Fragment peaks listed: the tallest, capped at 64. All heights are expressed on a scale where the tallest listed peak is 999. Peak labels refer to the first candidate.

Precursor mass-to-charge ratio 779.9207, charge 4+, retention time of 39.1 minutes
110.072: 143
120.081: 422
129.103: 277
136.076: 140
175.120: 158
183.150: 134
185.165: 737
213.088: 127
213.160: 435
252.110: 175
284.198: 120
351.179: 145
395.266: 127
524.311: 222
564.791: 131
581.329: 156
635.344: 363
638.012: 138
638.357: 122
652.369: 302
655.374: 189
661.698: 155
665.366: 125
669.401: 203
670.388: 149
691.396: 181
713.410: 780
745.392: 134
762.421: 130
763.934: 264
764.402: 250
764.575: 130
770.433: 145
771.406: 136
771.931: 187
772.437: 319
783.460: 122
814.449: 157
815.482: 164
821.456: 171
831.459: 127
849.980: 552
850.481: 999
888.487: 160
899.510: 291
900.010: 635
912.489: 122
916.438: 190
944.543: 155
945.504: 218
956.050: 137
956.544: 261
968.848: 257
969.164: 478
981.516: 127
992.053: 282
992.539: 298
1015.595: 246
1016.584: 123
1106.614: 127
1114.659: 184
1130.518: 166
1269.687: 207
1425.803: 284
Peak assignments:
* 713.41 = y13++
* 185.17 = a2
* 213.16 = b2
* 120.08 = imm. F
* 1425.80 = y13
* 763.93 = y14++
* 1015.60 = y9
* 945.50 = y17++
* 1114.66 = y10
* 175.12 = y1
* 814.45 = y15++
* 670.39 = b6
* 564.79 = b10++
* 981.52 = b27+++
* 284.20 = b3
Possible peptides:
#1 VLAETRPDVM[+15.9949]VDFTTPDVVAENIKTALR (very likely)
PTMs: oxidation on M10
Formula: C136H226N36O45S
Calculated mass: 3115.6224 Da
Precursor error: +10.0 ppm
Share of listed intensity explained: 29%
Backbone bonds with an ion: 11 of 27
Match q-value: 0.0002
From protein: 4-hydroxy-tetrahydrodipicolinate reductase (dapB, A0A1M6B6A5)
Location: 50-77
Observed mass: 3115.654 Da

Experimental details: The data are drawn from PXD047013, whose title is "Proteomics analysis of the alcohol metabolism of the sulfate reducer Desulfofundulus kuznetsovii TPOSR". Organism: Desulfofundulus sp. TPOSR. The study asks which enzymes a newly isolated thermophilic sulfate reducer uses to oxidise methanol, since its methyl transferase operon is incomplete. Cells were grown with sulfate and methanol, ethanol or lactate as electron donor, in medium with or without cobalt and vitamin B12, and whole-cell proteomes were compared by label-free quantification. Experimental condition: strain: TPOSR (DSM 110707); genome: GCF_011393055.1; material: cells; treatment: lactate (20 mM) as electron donor; time: mid-exponential phase. Protein cleavage by trypsin. Instrument: Orbitrap Exploris 480 (fragmentation by HCD).